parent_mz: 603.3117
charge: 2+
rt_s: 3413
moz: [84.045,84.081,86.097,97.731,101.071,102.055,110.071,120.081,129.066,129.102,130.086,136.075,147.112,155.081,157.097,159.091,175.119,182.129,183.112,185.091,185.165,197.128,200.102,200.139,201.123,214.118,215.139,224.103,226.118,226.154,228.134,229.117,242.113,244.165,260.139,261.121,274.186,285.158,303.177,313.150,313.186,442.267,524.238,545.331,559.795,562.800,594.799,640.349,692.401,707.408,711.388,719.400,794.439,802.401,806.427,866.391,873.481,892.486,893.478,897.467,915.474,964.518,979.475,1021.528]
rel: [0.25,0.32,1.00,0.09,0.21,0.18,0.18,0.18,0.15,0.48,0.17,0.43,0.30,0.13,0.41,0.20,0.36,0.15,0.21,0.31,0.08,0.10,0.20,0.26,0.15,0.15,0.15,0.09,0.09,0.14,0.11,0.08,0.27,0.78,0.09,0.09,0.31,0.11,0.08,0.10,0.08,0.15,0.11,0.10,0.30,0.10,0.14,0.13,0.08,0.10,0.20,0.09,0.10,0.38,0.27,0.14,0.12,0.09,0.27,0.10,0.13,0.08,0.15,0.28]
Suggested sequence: SPGASNFSTLPK (prob. 99%)
Matched intensity: 54% | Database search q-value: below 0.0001 | Source protein: Ubiquitin carboxyl-terminal hydrolase 15 (Usp15, Q8R5H1) | Organism: Mus musculus | Observed mass: 1204.609 Da
Peak annotations: [(86.097, "imm. L/I"), (244.165, "y2"), (129.102, "y1-H2O"), (157.097, "a2"), (84.081, "imm. K-NH3"), (185.091, "b2"), (147.112, "y1"), (559.795, "y11(2+)"), (1021.528, "y10"), (893.478, "y8"), (242.113, "b3"), (101.071, "int. GA-CO"), (120.081, "imm. F"), (130.086, "y1-NH3"), (214.118, "a3"), (215.139, "int. TL"), (129.066, "int. GA"), (594.799, "precursor-NH3(2+)"), (226.154, "y2-H2O"), (155.081, "int. PG"), (285.158, "a4"), (313.150, "b4"), (197.128, "int. TL-H2O"), (545.331, "y5"), (226.118, "int. PGA"), (224.103, "b3-H2O"), (964.518, "y9"), (692.401, "y6")]

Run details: In terms of species, the sample is from Mus musculus. Recorded for this sample: material: whole brain; genotype: wild type (Grb2 fl/fl control). Proteins were subjected to digestion with trypsin. Run on Q Exactive Plus, fragmented with HCD.